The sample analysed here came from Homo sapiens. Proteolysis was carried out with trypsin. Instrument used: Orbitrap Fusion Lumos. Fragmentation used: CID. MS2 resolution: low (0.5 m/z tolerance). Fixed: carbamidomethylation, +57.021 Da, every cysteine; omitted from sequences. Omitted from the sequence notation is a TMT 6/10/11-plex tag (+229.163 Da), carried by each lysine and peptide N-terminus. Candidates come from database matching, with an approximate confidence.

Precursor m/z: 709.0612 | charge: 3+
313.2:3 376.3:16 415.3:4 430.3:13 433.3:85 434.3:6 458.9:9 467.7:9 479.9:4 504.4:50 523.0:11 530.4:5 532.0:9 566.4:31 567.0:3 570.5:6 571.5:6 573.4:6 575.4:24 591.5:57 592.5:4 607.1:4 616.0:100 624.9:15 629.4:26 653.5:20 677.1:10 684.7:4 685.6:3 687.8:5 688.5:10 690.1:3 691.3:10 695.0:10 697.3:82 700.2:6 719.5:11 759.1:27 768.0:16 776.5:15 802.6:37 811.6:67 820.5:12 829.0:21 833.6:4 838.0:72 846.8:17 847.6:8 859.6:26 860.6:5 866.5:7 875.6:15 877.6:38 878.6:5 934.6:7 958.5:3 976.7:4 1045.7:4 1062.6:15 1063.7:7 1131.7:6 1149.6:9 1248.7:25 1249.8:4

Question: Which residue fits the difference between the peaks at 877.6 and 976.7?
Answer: With a residue mass of 99.1, valine (V) matches the gap of 99.1.

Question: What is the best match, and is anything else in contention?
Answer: TGAAVFGTQSVGTQSAGK
Estimated probability: 99%
Close rivals: none

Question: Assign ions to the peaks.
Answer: 376.3 (y(1)); 415.3 (y(2)-H2O); 433.3 (y(2)); 434.3 (y(2) isotope); 504.4 (y(3)); 523.0 (b(9)-H2O 2+); 530.4 (b(4)); 532.0 (b(9) 2+); 566.4 (b(10)-H2O 2+); 573.4 (y(4)-H2O); 575.4 (b(10) 2+); 591.5 (y(4)); 592.5 (y(4) isotope); 616.0 (b(11)-H2O 2+); 624.9 (b(11) 2+); 629.4 (b(5)); 653.5 (b(12) 2+); 695.0 (b(13)-H2O 2+); 719.5 (y(5)); 759.1 (b(14)-H2O 2+); 768.0 (b(14) 2+); 776.5 (b(6)); 802.6 (b(15)-H2O 2+ or y(6)-H2O); 811.6 (b(15) 2+); 820.5 (y(6)); 833.6 (b(7)); 838.0 (b(16)-H2O 2+); 846.8 (b(16) 2+); 859.6 (y(7)-H2O); 866.5 (b(17)-H2O 2+); 875.6 (b(17) 2+); 877.6 (y(7)); 878.6 (y(7) isotope); 934.6 (b(8)); 958.5 (y(8)-H2O); 976.7 (y(8)); 1062.6 (b(9)); 1131.7 (b(10)-H2O); 1149.6 (b(10)); 1248.7 (b(11)); 1249.8 (b(11) isotope)

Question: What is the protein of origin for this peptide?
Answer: E3 SUMO-protein ligase RanBP2 (RANBP2, P49792), residues 2875 to 2892.

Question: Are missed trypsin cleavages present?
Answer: None present.

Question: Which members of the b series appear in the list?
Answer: b4, b5, b6, b7, b8, b9, b10, b11, b12, b14, b15, b16 and b17.